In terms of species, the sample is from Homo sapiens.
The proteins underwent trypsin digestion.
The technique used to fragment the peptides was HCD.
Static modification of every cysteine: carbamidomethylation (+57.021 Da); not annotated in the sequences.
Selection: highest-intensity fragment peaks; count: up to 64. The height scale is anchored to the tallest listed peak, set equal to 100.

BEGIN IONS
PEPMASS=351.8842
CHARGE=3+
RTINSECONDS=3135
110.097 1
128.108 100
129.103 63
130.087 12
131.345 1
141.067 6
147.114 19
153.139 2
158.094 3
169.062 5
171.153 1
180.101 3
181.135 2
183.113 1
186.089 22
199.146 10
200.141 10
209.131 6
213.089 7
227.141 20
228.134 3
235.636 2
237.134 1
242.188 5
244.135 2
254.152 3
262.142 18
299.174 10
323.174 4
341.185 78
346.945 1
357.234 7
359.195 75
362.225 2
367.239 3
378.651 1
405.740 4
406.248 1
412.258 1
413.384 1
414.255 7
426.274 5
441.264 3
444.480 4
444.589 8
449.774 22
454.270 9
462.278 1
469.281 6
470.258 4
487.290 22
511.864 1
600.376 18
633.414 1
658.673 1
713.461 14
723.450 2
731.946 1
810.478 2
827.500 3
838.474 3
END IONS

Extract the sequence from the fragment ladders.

Charge 3+ and m/z 351.8842 put the neutral mass of the precursor at 1052.631 Da.

Take water plus a proton (19.018) as the start and read the y series from the C-terminus:
y1 147.114: +128.096 = K
y2 262.142: +115.028 = D
y3 359.195: +97.053 = P
y4 487.290: +128.095 = K
y5 600.376: +113.086 = L/I
y6 713.461: +113.085 = L/I
y7 827.500: +114.039 = N
Between the last y ion and the whole peptide (MH+): 226.14 = a gap of unknown composition

b series, reading in from the N-terminus, initial value a proton (1.007):
b? 227.141: +226.134 = a gap of unknown composition
b? 341.185: +114.044 = N
b? 454.270: +113.085 = L/I

Partial sequence: <226.134>NLLKPDK. Mass does not tell L from I, so L stands for either.

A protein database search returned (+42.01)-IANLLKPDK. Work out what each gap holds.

- (+42.01)-IA: calculated 226.132, observed 226.134
The whole peptide comes to 1052.623 Da, against 1052.631 measured.

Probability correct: 99%
Ion assignments: y1+ at 147.114 | y2+ at 262.142 | y3+ at 359.195 | y3++ at 180.101 | y4+ at 487.290 | y5+ at 600.376 | y6+ at 713.461 | y6++ at 357.234 | y7+ at 827.500 | y7++ at 414.255 | y8++ at 449.774 | b2+ at 227.141 | b3+ at 341.185 | b4+ at 454.270 | y1-H2O+ at 129.103 | y1-NH3+ at 130.087 | y4-H2O+ at 469.281 | y4-NH3++ at 235.636 | y7-NH3+ at 810.478 | y7-NH3++ at 405.740 | y8-NH3++ at 441.264 | b2-H2O+ at 209.131 | b3-H2O+ at 323.174 | a1+ at 128.108 | a2+ at 199.146 | a4+ at 426.274 | int. AN-CO at 158.094 | int. AN at 186.089 | int. PD at 213.089 | int. LK at 242.188 | int. ANL at 299.174 | int. ANLL at 412.258